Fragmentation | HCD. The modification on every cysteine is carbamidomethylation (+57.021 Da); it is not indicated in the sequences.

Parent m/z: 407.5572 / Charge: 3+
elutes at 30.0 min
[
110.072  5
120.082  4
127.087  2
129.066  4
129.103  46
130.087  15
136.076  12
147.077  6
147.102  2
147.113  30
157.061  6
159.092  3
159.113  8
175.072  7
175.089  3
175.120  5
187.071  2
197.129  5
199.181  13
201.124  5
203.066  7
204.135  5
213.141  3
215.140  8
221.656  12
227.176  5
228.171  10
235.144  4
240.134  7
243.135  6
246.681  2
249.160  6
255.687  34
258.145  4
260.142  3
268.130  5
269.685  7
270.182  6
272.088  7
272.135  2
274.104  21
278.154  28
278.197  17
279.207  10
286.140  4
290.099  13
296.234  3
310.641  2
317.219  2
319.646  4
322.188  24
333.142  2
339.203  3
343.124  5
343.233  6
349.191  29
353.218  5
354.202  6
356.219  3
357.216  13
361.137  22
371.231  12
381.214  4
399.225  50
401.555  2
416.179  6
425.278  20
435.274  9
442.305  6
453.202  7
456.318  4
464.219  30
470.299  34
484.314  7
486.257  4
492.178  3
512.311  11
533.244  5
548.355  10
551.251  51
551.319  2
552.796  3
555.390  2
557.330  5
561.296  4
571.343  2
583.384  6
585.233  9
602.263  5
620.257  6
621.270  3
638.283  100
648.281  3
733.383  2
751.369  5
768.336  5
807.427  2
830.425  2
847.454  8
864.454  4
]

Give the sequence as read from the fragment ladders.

The precursor at m/z 407.5572 with charge 3+ has a neutral mass of 1219.650 Da.

y ions read from the C-terminal end; the starting point is water plus a proton (19.018):
y1 147.113: +128.095 = K
y2 278.154: +131.041 = M
y3 349.191: +71.037 = A
y4 464.219: +115.028 = D
y5 551.251: +87.032 = S
y6 638.283: +87.032 = S
y7 751.369: +113.086 = L/I
y8 864.454: +113.085 = L/I
MH+ minus the last y ion: 356.20 = unidentified residues

b series, reading in from the N-terminus, initial value a proton (1.007):
b2 228.171: +227.164 = perhaps K + V (order unknown)
b3 357.216: +129.045 = E
b4 470.299: +113.083 = L/I
b5 583.384: +113.085 = L/I

Partial sequence: [227.164]ELLSSDAMK. Any L could be I.

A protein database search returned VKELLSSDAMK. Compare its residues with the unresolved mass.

VK weighs 227.163, for the gap of 227.164.
The peptide's calculated mass is 1219.648 Da.

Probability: 99%
Interpreted peaks: 638.283 y6, 551.251 y5, 129.103 y1-H2O, 470.299 b4, 464.219 y4, 147.113 y1, 349.191 y3, 278.154 y2, 361.137 internal SSDA, 274.104 internal SDA, 130.087 y1-NH3, 290.099 internal SSD, 357.216 b3, 371.231 internal KEL, 228.171 b2, 272.088 internal SSD-H2O, 484.314 internal KELL, 583.384 b5, 442.305 a4, 751.369 y7, 533.244 y5-H2O, 353.218 internal KEL-H2O, 561.296 y10^2+, 319.646 y6^2+, 864.454 y8, 339.203 b3-H2O, 356.219 internal ELL, 260.142 y2-H2O, 310.641 y6-H2O^2+, 555.390 a5, 401.555 precursor-H2O^3+